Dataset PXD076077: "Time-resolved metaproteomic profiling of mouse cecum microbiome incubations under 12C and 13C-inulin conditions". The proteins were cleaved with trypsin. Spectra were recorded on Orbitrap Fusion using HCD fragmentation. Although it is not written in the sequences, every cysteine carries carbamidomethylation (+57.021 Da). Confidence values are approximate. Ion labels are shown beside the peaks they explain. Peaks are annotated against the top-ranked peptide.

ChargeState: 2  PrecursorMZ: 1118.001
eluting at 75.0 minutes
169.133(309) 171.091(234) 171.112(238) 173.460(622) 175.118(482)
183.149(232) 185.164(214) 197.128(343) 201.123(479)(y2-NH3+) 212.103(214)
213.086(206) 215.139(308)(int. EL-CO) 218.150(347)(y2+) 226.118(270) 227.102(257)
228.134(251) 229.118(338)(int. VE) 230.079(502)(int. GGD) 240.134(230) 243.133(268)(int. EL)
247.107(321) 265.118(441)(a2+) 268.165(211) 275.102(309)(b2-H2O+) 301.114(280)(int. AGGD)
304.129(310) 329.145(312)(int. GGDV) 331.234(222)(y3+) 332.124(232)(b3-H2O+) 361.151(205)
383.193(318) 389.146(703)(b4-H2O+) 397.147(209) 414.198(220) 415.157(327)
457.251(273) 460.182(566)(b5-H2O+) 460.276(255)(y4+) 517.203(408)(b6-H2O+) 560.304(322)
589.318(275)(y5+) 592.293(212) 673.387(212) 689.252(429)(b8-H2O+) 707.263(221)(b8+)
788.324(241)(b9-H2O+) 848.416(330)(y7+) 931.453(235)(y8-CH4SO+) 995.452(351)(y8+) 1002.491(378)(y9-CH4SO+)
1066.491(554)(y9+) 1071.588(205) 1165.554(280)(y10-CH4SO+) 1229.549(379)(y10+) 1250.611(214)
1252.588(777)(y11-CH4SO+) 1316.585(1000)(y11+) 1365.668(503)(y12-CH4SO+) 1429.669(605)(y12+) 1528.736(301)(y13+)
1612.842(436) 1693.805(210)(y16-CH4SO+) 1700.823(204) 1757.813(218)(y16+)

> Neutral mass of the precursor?
A neutral mass of 2233.987 Da follows from (m/z − 1.00728) × 2.

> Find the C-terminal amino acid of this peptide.
Lysine, written K.

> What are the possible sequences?
EYGGAGGDVLSYAM[+15.9949]CVEELAK
Estimated probability: 99%
Other possibilities: n/a

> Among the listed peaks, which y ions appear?
y2, y3, y4, y5, y7, y8, y9, y10, y11, y12, y13 and y16.